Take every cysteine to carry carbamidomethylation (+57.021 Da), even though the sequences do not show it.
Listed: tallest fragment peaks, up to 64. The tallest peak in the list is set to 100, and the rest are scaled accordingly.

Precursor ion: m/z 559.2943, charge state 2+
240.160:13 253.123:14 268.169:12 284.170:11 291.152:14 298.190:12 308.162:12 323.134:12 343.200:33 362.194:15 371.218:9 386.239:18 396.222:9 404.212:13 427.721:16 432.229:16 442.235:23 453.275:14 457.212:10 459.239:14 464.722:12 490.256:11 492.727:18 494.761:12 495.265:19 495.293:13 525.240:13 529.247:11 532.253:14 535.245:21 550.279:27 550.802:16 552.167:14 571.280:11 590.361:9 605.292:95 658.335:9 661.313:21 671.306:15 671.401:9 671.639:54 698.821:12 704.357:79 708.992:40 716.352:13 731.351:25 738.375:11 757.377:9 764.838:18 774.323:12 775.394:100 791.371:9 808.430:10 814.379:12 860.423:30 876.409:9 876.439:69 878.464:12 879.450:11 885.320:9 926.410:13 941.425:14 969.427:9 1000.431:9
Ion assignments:
mz,ion
490.256,y4
605.292,y5
704.357,y6
775.394,y7
876.439,y8
495.265,y9²⁺
343.200,b4
757.377,y7-H2O
396.222,b5-H2O
495.293,b6-H2O
738.375,b8-H2O
Proposed sequence: GALTAVDQQSK (prob. 0.99)
Elemental formula: C46H80N14O18 | Explained intensity: 36% | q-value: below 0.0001 | Taxon: Flavobacterium johnsoniae | Precursor neutral mass: 1116.574 Da | Order not shown by the fragments: G1-A2, Q8-K11

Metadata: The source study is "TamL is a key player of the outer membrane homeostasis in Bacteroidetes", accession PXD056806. Organism: Flavobacterium johnsoniae. Sample details: medium: CYE medium. The protease used was trypsin. Spectra from timsTOF Pro.